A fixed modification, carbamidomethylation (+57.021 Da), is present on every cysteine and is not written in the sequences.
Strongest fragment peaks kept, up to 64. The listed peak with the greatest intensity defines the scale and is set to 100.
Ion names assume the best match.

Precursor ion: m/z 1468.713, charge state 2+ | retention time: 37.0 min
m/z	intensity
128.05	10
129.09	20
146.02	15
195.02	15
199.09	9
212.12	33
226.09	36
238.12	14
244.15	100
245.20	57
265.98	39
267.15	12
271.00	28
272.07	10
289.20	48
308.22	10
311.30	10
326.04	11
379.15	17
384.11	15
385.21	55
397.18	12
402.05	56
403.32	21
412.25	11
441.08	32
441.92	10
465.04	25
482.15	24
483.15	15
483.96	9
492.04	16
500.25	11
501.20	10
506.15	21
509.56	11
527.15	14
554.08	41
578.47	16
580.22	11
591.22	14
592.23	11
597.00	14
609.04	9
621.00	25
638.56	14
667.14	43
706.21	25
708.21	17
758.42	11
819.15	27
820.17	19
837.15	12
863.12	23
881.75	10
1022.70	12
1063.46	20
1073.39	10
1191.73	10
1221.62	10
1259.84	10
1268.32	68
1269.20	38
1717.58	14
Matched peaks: 244.15 y2; 1268.32 y23 2+; 402.05 b3; 385.21 b3-NH3; 289.20 b2; 667.14 b6; 226.09 y2-H2O; 271.00 b2-H2O; 621.00 y5; 482.15 b4-NH3; 863.12 y7; 506.15 y4; 1063.46 y9; 129.09 y1-H2O; 384.11 b3-H2O; 1022.70 y18 2+; 1191.73 y10
Shortlist:
1) QCLPPAPEVDIPIDAEQTVLEDFDPK 0.90
Modified residues: only the fixed ones
Calculated monoisotopic mass: 2935.4161 Da
Cleavages seen: 10 of 25
Protein match: DnaJ-like-2, isoform A (Droj2, Q9VFV9)
Position in protein: 348-373
Organism: Drosophila melanogaster
Observed mass: 2935.411 Da
Residues the ladder does not order: Q1-C2, P4-A6, P7-E8, V9-E16, T18-V19, L20-E21, F23-D24, P25-K26

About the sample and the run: Species in the dataset: Drosophila melanogaster and Homo sapiens. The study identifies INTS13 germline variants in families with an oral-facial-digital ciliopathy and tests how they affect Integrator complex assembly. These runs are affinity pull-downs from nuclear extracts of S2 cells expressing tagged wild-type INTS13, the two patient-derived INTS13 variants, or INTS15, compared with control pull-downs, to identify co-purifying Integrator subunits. Conditions of this sample: strain: S2. Digestion of the proteins employed trypsin. Analysis was carried out on Orbitrap Fusion. MS2 resolution: low (0.5 m/z tolerance).